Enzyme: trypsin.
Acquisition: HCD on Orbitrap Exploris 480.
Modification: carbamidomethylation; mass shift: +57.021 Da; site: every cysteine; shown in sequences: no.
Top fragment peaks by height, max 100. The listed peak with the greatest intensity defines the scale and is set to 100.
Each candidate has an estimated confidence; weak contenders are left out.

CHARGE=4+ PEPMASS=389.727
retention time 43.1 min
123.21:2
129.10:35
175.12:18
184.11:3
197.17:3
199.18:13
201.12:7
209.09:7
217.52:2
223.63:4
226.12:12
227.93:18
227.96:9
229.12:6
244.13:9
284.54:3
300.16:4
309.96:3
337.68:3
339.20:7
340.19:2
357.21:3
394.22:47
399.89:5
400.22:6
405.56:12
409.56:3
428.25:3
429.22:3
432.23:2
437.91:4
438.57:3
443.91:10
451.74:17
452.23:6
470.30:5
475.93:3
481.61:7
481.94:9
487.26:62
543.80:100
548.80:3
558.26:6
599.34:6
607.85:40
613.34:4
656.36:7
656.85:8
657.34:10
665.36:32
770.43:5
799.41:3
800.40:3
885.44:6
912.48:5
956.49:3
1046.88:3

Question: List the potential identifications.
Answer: LLDKLADLVERDR (confidence 99%)

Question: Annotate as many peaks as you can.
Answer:
175.12 → y1 +R
223.63 → y3++ +RD
337.68 → y5++ +VE
394.22 → y6++ +L
451.74 → y7++ +D
487.26 → y8++ +A
543.80 → y9++ +L
607.85 → y10++ +K
405.56 → y10+++
665.36 → y11++ +D
443.91 → y11+++
481.61 → y12+++ +L
470.30 → b4
429.22 → y3-NH3
558.26 → y4-NH3
656.36 → y5-H2O
657.34 → y5-NH3
770.43 → y6-NH3
885.44 → y7-NH3
956.49 → y8-NH3
599.34 → y10-NH3++
656.85 → y11-NH3++
199.18 → a2
201.12 → int(LD-CO)
229.12 → int(LD)
244.13 → int(DK)
300.16 → int(LAD)
357.21 → int(LDK)
428.25 → int(DKLA)
481.94 → y12+++ isotope

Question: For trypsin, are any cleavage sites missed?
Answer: Missed cleavage count: 2; located after K4 and R11.

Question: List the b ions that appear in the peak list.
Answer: b4.

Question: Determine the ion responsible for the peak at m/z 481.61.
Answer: m/z 481.61 is identified as y12+++, representing the last 12 residues (LDKLADLVERDR), charge 3+.

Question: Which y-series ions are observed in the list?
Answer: y1, y3, y5, y6, y7, y8, y9, y10, y11 and y12.